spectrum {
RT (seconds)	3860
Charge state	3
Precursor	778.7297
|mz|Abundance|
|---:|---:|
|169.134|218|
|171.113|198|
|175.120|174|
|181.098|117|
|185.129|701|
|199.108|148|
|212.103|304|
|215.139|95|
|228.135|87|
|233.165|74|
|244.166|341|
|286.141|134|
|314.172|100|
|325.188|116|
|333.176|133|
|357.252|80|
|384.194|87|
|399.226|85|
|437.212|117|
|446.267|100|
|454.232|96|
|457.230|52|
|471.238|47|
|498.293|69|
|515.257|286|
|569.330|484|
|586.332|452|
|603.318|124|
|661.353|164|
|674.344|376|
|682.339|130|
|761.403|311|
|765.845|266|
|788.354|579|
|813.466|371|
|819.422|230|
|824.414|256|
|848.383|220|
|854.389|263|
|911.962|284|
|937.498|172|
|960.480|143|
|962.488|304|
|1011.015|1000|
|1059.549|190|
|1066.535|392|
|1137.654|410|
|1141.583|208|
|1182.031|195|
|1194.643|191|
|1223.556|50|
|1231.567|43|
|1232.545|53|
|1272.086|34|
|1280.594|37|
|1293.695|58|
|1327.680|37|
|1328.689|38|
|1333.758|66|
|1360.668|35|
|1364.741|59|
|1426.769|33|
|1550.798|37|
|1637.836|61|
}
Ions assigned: 333.176 (y3 +GEK), 446.267 (y4 +L), 661.353 (y6 +SQ), 824.414 (y7 +Y), 937.498 (y8 +L), 1066.535 (y9 +E), 1194.643 (y10 +K), 1293.695 (y11 +V), 1364.741 (y12 +A), 1550.798 (y14 +GE), 1637.836 (y15 +S), 819.422 (y15 2+), 911.962 (y17 2+ +GQ), 962.488 (y18 2+ +T), 1011.015 (y19 2+ +P), 674.344 (y19 3+), 185.129 (b2 +AL), 314.172 (b3 +E)
Proposed peptide: ALEPTGQSGEAVKELYSQLGEK - very high
Molecular formula: C101H164N26O37
Monoisotopic mass: 2333.1751 Da
Share of listed intensity explained: 38%
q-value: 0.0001
Organism: Mus musculus
Residues whose order the peaks leave open: A1-L2, G6-Q7, G9-E10, S17-Q18, G20-K22

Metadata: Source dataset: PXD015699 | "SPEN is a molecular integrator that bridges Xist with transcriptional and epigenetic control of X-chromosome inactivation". Species: Mus musculus. The sample: material: nuclear extract; extract: GFP-trap immunoprecipitate. The proteins were cleaved with trypsin. Data were collected with HCD fragmentation on Q Exactive HF-X.